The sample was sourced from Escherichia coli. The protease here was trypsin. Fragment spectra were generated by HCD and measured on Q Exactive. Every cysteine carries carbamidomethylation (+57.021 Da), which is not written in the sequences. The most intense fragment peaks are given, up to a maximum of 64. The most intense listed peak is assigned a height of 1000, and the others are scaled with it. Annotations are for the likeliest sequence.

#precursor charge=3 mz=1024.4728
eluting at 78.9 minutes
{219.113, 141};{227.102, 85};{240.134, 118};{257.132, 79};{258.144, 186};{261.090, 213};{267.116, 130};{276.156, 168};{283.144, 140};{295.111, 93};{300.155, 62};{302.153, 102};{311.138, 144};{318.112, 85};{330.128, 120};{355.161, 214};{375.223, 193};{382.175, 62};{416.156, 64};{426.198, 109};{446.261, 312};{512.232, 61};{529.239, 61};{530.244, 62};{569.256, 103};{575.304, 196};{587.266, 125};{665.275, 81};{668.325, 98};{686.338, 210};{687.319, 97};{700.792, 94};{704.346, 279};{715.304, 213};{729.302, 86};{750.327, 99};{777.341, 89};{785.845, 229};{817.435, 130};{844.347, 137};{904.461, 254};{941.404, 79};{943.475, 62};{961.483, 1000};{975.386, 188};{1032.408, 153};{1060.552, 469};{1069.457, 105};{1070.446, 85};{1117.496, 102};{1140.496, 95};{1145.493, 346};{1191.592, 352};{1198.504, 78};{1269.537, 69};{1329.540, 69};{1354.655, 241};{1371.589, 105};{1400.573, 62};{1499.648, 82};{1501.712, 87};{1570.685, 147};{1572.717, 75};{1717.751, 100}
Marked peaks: 276.16 -> y2 +EK; 375.22 -> y3 +V; 446.26 -> y4 +A; 575.30 -> y5 +E; 704.35 -> y6 +E; 817.44 -> y7 +I; 904.46 -> y8 +S; 961.48 -> y9 +G; 1060.55 -> y10 +V; 1191.59 -> y11 +M; 1354.66 -> y12 +Y; 1501.71 -> y13 +F; 302.15 -> b3 +GIM; 1032.41 -> b9; 1145.49 -> b10 +L; 1371.59 -> b12 +PE; 1499.65 -> b13 +Q; 750.33 -> b13^2; 1570.69 -> b14 +A; 785.85 -> b14^2; 1717.75 -> b15 +F; 258.14 -> y2-H2O; 686.34 -> y6-H2O; 687.32 -> y6-NH3; 943.48 -> y9-H2O; 1117.50 -> a10; 219.11 -> AF internal; 227.10 -> PE internal; 261.09 -> ME internal; 267.12 -> YM-CO internal; 283.14 -> FY-CO internal; 295.11 -> YM internal; 300.16 -> EAV internal; 311.14 -> FY internal; 318.11 -> MEG internal; 330.13 -> EEA internal; 355.16 -> PEQ internal; 382.18 -> AFY internal; 416.16 -> YDH internal; 426.20 -> PEQA internal; 529.24 -> YDHL internal
Rank 1: GIMEGEYDHLPEQAFYMVGSIEEAVEK
Estimated probability: 0.99
Other possibilities: none
Modifications: none
Elemental formula: C136H203N31O46S2
Precursor error: +0.8 ppm
Share of listed intensity explained: 77%
Bond coverage: 17 of 26
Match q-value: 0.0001
From protein: ATP synthase subunit beta (atpD, P0ABB6)
Neutral mass: 3070.397 Da